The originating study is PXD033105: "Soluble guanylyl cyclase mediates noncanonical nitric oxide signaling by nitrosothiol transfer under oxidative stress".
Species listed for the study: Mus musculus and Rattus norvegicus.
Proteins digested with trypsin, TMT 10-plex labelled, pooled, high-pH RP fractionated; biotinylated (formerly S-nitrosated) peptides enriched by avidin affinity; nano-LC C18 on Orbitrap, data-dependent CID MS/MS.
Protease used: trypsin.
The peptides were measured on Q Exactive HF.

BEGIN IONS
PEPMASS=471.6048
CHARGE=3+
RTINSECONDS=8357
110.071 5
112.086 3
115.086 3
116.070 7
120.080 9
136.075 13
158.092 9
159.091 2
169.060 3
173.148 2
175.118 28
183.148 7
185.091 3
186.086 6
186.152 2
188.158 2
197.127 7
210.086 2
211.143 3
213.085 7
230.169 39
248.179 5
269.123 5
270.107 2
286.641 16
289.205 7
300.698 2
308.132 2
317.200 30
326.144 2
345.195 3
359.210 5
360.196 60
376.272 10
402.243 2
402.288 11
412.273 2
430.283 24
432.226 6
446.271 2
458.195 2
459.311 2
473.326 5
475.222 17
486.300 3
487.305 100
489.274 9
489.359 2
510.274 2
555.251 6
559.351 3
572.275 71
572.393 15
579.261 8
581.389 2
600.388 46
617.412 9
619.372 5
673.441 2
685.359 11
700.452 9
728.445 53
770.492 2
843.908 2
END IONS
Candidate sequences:
1. (tmt)-SLGLQLPDGQR: 0.99
Molecular formula: C58[13C]4H106N17[15N]O19 | Mass error: -4.3 ppm | Bond coverage: 9 of 10 | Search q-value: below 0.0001 | Residues whose order the peaks leave open: G9-Q10
What each peak is: 175.118 is y1 +R, 360.196 is y3 +GQ, 475.222 is y4 +D, 572.275 is y5 +P, 286.641 is y5(2+), 685.359 is y6 +L, 317.200 is b1 +(tmt)-S, 430.283 is b2 +L, 487.305 is b3 +G, 600.388 is b4 +L, 728.445 is b5 +Q, 158.092 is y1-17, 458.195 is y4-17, 555.251 is y5-17, 412.273 is b2-18, 289.205 is a1, 402.288 is a2, 459.311 is a3, 572.393 is a4, 700.452 is a5, 183.148 is int LP-28, 185.091 is int PD-28, 186.086 is int GQ, 211.143 is int LP, 213.085 is int PD, 270.107 is int PDG, 112.086 is imm. R-17, 230.169 is cleaved tag